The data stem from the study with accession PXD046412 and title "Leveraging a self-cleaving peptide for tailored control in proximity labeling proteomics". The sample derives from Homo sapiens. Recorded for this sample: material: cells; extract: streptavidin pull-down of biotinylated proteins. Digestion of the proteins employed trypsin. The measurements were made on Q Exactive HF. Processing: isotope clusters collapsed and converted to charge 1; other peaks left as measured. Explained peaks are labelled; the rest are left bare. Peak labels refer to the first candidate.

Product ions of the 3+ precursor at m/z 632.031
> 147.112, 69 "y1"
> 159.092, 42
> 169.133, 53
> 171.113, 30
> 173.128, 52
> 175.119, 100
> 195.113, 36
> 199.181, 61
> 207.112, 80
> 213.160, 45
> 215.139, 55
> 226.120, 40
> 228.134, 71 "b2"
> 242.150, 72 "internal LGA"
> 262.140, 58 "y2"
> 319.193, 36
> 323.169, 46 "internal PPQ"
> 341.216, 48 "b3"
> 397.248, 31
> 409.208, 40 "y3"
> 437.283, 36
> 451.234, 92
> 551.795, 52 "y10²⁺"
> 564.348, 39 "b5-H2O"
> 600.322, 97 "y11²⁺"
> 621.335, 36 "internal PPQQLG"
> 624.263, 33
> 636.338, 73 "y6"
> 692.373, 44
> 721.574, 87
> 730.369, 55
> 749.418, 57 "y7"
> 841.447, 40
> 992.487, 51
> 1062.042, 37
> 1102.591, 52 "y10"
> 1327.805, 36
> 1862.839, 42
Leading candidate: QVILQLPPQQLGAVFDK
Match confidence: 99%
Lower-ranked matches: none
Chemical formula: C88H144N22O24; Theoretical neutral mass: 1893.0724 Da; Explained intensity: 40%; Cleavages seen: 9 of 16; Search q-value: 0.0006; Protein match: Symplekin (SYMPK, Q92797); Position in protein: 1051-1067; Termini: one end was not made by the enzyme; Stretches of unproven order: Q1-V2, L4-L6, P8-Q10, G12-V14